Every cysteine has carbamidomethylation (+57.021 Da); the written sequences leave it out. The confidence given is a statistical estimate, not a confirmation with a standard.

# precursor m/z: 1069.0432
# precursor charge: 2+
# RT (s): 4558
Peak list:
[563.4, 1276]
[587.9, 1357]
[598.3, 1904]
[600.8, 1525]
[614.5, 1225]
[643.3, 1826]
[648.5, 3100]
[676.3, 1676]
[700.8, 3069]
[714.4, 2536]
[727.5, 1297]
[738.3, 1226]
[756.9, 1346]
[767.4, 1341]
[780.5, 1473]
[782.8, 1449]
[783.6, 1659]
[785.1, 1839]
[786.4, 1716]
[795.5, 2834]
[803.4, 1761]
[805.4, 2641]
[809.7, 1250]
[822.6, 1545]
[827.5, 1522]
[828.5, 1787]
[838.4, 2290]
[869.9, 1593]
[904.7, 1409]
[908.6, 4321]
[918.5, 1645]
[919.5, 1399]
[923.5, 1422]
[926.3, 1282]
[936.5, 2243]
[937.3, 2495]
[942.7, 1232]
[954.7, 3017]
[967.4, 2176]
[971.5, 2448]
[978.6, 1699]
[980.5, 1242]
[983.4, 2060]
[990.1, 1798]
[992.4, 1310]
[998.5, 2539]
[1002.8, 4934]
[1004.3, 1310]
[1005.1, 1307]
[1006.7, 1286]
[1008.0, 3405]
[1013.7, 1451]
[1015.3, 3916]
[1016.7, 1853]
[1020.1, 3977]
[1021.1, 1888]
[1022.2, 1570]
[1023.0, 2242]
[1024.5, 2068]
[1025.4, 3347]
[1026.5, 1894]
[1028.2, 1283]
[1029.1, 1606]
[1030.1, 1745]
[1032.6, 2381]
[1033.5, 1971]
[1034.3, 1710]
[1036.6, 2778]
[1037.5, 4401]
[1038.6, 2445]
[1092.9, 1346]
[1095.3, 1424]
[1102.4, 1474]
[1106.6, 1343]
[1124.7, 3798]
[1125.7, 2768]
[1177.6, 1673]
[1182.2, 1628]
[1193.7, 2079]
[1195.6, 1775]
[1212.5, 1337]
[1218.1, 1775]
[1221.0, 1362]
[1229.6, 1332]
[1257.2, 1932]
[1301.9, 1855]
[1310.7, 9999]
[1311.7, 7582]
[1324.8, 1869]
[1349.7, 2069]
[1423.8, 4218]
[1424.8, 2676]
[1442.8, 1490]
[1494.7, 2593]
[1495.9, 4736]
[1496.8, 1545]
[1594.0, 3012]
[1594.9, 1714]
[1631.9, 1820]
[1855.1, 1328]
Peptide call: LDSDLVALDASELFEASITK
Est. probability: 99%
Modified residues: none
Error: -5.6 ppm
Intensity explained: 32%
Cleavages seen: 10 of 19
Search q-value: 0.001
From protein: Transcriptional dual regulator / CysB-O-acetyl-L-serine (cysB, Q88KG3)
Residues: 252-271
Taxon: Pseudomonas putida
Matched peaks: b6 at 643.3, y6 at 648.5, b7 at 714.4, y7 at 795.5, b8 at 827.5, y8 at 908.6, b9 at 942.7, b10 at 1013.7, y9 at 1037.5, y9 isotope at 1038.6, y10-H2O at 1106.6, y10 at 1124.7, y10 isotope at 1125.7, y11 at 1195.6, b12 at 1229.6, y12 at 1310.7, y12 isotope at 1311.7, b13-H2O at 1324.8, y13 at 1423.8, y13 isotope at 1424.8, y14 at 1494.7, y15 at 1594.0, y15 isotope at 1594.9

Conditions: Taxonomy: Pseudomonas putida KT2440. Conditions of this sample: strain: KT2440; material: PHA granules; medium: M63 nitrogen-limited minimal medium with 15 mM sodium octanoate; time: 24 hours; extract: sucrose gradient granule isolation. The protein sample was treated with trypsin for digestion. The mass spectrometer used was LTQ Orbitrap Velos, with CID as the fragmentation method. Expect fragment mass errors of up to 0.5 m/z.